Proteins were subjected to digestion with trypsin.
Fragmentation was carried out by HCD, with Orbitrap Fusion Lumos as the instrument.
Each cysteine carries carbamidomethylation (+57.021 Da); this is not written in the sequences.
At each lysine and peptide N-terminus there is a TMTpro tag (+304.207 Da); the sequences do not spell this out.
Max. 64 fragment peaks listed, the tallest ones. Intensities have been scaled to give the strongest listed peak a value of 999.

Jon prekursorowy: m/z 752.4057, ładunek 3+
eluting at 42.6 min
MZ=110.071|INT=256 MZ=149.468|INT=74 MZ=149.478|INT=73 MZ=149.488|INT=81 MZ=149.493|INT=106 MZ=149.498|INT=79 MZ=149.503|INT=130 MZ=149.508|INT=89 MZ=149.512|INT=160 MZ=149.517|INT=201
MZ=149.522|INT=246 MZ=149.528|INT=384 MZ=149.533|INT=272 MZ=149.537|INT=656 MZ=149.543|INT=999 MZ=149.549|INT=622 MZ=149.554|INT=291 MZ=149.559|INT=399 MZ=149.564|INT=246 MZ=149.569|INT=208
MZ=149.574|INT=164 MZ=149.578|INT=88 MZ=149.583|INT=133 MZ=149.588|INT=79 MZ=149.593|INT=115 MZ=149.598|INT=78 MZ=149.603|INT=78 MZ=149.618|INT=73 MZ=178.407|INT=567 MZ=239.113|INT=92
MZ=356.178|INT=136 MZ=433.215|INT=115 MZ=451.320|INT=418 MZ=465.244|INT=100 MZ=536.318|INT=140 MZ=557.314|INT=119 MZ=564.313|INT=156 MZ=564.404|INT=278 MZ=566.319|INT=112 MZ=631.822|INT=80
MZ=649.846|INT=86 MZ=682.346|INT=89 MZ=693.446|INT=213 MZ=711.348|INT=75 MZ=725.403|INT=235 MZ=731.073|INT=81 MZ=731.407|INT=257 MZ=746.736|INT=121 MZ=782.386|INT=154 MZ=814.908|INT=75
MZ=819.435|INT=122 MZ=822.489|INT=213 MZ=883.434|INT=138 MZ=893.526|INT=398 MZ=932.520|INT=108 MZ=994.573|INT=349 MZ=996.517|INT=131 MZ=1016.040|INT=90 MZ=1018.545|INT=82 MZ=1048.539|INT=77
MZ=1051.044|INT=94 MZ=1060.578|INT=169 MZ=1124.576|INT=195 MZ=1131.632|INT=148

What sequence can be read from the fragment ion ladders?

In neutral form, the 3+ precursor at m/z 752.4057 has a mass of 2254.195 Da.

y series, read from the C-terminus, starting from water plus a proton (19.018):
y1 451.320: +432.302 = K(+304.21)
y2 564.404: +113.084 = L/I
y3 693.446: +129.042 = E
y4 822.489: +129.043 = E
y5 893.526: +71.037 = A
y6 994.573: +101.047 = T
y7 1131.632: +137.059 = H
Going from the last y ion to the whole peptide (MH+): 1123.57 = residues left unassigned

Series: b; read from: N-terminus; start: a proton (1.007):
b1 465.244: +464.237 = C(+57.02) with the terminal +304.21
b2 564.313: +99.069 = V
b3 711.348: +147.035 = M(+15.99)
b4 782.386: +71.038 = A
b5 883.434: +101.048 = T
b6 996.517: +113.083 = L/I
b7 1124.576: +128.059 = Q

Peptide matched to the spectrum: CVM[Oxidation]ATLQHTAEEIK, computed mass 2254.195 Da. Telling L from I takes more than these masses.

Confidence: near certain
Peak labels: 110.071 [H immonium], 433.215 [internal M[Oxidation]ATL], 451.320 [y1+], 465.244 [b1+], 536.318 [a2+], 557.314 [y7-H2O++], 564.313 [b2+], 564.404 [y2+], 566.319 [y7++], 693.446 [y3+], 711.348 [b3+], 731.073 [prec-CH4SO+++], 746.736 [prec-NH3+++], 782.386 [b4+], 819.435 [b5-CH4SO+], 822.489 [y4+], 883.434 [b5+], 893.526 [y5+], 932.520 [b6-CH4SO+], 994.573 [y6+], 996.517 [b6+], 1060.578 [b7-CH4SO+], 1124.576 [b7+], 1131.632 [y7+]